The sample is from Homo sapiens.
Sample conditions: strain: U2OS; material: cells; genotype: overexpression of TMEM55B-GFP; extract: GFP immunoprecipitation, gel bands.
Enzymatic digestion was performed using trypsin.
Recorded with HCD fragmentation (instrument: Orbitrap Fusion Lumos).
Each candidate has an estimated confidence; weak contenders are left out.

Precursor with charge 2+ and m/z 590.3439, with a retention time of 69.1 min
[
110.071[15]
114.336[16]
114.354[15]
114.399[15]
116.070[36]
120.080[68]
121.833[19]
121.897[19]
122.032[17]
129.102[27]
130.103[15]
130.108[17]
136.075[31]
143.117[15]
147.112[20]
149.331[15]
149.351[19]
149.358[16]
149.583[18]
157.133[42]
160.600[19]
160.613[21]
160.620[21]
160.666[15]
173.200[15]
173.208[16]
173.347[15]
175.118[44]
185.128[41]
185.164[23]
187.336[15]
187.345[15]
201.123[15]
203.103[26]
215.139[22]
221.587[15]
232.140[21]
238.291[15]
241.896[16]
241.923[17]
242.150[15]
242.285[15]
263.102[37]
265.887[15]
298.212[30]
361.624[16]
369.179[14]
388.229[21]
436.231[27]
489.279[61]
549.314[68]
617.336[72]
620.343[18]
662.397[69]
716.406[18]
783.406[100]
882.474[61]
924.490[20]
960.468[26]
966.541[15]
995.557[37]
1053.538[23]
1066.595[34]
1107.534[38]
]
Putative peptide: LALVYC(cam)SLIK
P(correct): 0.99
Chemical formula: C55H94N12O14S
Monoisotopic mass: 1178.6733 Da
Error: -0.1 ppm
Matched intensity: 29%
Protein's organism: Homo sapiens
Stretches of unproven order: C6-I9
Matched peaks: 783.406 y6; 489.279 y8-H2O 2+; 882.474 y7; 157.133 a2; 185.128 b2; 995.557 y8; 1066.595 y9; 136.075 imm(Y); 298.212 b3; 129.102 y1-H2O; 147.112 y1; 620.343 y5